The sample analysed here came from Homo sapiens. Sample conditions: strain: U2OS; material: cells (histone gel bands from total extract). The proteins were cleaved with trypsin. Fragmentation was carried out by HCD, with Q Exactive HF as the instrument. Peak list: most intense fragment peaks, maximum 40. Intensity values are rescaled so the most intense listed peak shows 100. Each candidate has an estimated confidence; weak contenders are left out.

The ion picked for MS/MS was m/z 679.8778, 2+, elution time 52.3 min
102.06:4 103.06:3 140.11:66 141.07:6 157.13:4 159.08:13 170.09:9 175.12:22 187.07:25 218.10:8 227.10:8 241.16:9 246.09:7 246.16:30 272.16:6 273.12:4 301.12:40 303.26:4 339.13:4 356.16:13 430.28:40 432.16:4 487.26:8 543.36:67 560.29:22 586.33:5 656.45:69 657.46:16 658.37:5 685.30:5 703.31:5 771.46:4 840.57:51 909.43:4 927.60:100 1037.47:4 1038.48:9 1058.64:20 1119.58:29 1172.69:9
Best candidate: GENMSK[+56.0262]ILK[+56.0262]AR - 0.90
Modified residues: propionylation on K6 and propionylation on K9 | Elemental formula: C58H103N17O18S | Mass error: +1.7 ppm | Cleavages seen: 9 of 10 | Observed mass: 1357.741 Da | Order not shown by the fragments: G1-E2
Labelled peaks: {"175.12": "y(1)", "246.16": "y(2)", "430.28": "y(3)", "543.36": "y(4)", "656.45": "y(5)", "840.57": "y(6)", "927.60": "y(7)", "1058.64": "y(8)", "1172.69": "y(9)", "187.07": "b(2)", "301.12": "b(3)", "432.16": "b(4)", "703.31": "b(6)", "685.30": "b(6)-H2O", "159.08": "a(2)", "273.12": "a(3)", "218.10": "internal-NM-CO", "246.09": "internal-NM", "272.16": "internal-SK[+56.0262]", "102.06": "Imm-E"}